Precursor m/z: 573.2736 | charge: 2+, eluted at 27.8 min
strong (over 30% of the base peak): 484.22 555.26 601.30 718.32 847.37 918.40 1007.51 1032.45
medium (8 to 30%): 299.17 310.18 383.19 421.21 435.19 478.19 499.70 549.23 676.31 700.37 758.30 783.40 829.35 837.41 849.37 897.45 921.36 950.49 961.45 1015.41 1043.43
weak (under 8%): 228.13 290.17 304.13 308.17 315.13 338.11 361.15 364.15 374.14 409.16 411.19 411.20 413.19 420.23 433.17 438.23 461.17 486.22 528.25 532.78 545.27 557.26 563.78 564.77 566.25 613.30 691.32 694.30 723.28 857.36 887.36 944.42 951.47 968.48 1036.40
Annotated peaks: y2+ +YK = 310.18, y3+ +C(+71.04) = 484.22, y4+ +A = 555.26, y5+ +Y = 718.32, y6+ +E = 847.37, y7+ +A = 918.40, y8+ +N = 1032.45, b2+ +IN = 228.13, b3+ +A = 299.17, y6-H2O+ = 829.35, y8-NH3+ = 1015.41, b4-NH3+ = 411.19, int. NAE = 315.13, int. AEY = 364.15, int. YAC(+71.04) = 409.16, int. AEYA = 435.19, int. NAEY = 478.19
Best match: INAEYAC(+71.04)YK
Estimated probability: 0.99
Lower-ranked matches: none found
Modifications: propionamide on C7
Elemental formula: C51H76N12O16S
Mass error: +9.0 ppm
Matched intensity: 57%
Cleavages seen: 7 of 8
Species: Homo sapiens
Neutral mass: 1144.533 Da
Specificity: one end was not made by the enzyme
Stretches of unproven order: Y8-K9

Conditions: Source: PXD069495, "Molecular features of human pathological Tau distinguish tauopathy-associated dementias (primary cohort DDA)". Origin (species): Homo sapiens. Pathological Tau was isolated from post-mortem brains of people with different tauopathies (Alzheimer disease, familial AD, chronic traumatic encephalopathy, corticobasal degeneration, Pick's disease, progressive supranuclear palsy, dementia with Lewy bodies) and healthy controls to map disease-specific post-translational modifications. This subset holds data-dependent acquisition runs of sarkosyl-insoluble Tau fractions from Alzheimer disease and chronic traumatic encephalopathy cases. Sample details: material: cerebral cortex; clinical group: chronic traumatic encephalopathy; extract: sarkosyl-insoluble fraction. Cleaved with trypsin. Spectra from timsTOF Pro.